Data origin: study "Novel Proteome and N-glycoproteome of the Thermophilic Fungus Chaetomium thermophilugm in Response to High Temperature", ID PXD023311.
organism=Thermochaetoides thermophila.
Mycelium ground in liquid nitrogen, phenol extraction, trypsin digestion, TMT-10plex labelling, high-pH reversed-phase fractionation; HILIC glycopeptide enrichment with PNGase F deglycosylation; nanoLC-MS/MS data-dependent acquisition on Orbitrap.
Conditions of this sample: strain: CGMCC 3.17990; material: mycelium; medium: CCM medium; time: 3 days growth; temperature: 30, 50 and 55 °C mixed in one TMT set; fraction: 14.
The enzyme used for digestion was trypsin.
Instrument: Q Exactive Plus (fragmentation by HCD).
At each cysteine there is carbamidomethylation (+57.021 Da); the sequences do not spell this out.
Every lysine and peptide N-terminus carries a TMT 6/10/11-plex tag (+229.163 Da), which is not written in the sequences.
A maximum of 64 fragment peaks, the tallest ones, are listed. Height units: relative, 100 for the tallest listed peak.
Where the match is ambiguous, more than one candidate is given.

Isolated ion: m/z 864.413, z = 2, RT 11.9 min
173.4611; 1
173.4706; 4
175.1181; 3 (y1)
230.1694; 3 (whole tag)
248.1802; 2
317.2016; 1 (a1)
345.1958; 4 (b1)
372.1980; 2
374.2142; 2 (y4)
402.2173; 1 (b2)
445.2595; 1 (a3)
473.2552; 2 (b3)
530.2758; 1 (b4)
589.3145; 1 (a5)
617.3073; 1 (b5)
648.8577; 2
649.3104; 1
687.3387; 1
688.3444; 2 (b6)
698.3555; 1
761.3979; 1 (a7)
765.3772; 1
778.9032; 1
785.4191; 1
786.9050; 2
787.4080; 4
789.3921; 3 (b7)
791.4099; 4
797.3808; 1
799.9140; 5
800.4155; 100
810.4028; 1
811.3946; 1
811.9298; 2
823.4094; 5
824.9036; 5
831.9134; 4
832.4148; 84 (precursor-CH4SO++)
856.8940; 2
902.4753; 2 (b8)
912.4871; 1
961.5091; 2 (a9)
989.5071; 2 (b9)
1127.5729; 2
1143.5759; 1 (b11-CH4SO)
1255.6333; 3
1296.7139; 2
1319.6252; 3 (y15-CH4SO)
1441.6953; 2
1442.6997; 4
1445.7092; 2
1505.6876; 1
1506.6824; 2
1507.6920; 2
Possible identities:
1. DGAGSATLSM(+15.99)AM(+15.99)AGAR (strong, 90%)
Modified residues: oxidation on M10 and oxidation on M12 | Molecular formula: C65[13C]4H119N20[15N]O26S2 | Monoisotopic mass: 1726.8181 Da | Share of listed intensity explained: 41% | Observed mass: 1726.811 Da